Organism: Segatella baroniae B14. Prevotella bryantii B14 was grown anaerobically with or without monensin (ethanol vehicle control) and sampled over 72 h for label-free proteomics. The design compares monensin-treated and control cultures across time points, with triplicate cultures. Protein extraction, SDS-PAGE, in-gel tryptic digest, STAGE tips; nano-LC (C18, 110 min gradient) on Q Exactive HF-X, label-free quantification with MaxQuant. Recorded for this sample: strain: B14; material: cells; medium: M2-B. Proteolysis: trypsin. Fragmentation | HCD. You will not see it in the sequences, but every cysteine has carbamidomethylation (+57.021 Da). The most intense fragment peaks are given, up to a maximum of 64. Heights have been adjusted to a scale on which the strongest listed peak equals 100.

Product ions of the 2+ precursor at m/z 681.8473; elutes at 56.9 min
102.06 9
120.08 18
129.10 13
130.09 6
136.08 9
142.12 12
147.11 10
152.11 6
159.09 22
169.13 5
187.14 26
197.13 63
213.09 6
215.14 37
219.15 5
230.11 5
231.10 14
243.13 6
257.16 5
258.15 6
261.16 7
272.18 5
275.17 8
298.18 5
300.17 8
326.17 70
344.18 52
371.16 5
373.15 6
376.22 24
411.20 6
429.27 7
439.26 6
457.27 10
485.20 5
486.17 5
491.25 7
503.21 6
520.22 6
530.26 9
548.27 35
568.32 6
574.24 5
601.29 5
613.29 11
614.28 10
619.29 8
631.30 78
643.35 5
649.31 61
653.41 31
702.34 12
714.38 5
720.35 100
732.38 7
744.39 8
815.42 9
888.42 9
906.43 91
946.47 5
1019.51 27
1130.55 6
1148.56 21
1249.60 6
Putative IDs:
1. LTELWATGDTQK, probability 0.99
Modified residues: none
Chemical formula: C60H95N15O21
Mass error: -1.9 ppm
Backbone bonds with an ion: 11 of 11
Protein's organism: Segatella baroniae
Observed mass: 1361.680 Da
Marked peaks:
- y1, 147.11
- y2, 275.17
- y3, 376.22
- y4, 491.25
- y5, 548.27
- y6, 649.31
- y7, 720.35
- y8, 906.43
- y9, 1019.51
- y10, 1148.56
- y11, 1249.60
- b2, 215.14
- b3, 344.18
- b4, 457.27
- b5, 643.35
- b6, 714.38
- b7, 815.42
- y1-H2O, 129.10
- y1-NH3, 130.09
- y2-H2O, 257.16
- y2-NH3, 258.15
- y5-H2O, 530.26
- y6-H2O, 631.30
- y7-H2O, 702.34
- y8-H2O, 888.42
- y10-H2O, 1130.55
- b2-H2O, 197.13
- b3-H2O, 326.17
- b4-H2O, 439.26
- a2, 187.14
- a4, 429.27
- int(TE-H2O), 213.09
- int(TE), 231.10
- int(EL), 243.13
- int(LW-CO), 272.18
- int(LW), 300.17
- Imm-E, 102.06
- Imm-W, 159.09